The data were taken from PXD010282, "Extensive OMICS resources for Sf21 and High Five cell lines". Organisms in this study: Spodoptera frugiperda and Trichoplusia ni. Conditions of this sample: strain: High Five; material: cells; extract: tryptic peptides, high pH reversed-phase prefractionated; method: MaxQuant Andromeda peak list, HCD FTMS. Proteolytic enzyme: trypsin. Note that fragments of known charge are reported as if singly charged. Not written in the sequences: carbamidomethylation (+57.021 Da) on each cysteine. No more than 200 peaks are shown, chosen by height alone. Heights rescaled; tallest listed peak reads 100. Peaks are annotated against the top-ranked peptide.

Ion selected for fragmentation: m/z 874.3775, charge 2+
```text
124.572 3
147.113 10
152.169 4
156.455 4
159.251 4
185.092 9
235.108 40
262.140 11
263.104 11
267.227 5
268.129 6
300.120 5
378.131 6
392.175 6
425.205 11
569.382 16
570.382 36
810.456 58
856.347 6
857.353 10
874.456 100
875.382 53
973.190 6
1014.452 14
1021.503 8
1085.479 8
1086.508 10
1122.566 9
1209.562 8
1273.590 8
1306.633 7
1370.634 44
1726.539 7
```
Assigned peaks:
y1 +K	147.113
y2 +D	262.140
y3 +Y	425.205
y8	1014.452
y11 +STA	1273.590
y12 +P	1370.634
b2 +DF	263.104
b3 +D	378.131
y9-CH4SO	1021.503
y12-CH4SO	1306.633
a2	235.108
internal PS	185.092
internal DPS	300.120
Leading candidate: DFDPSTANM[Oxidation]QSLYDK
Confidence: high
Modified residues: oxidation on M9
Elemental formula: C74H110N18O29S
Theoretical neutral mass: 1746.7407 Da
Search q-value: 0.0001
Source protein: Rab GDP dissociation inhibitor (LOC113506161, A0A7E5WXB4)
Position in protein: 159-173
Neutral mass: 1746.740 Da
Order taken from the database: D1-F2, S5-A7, N8-L12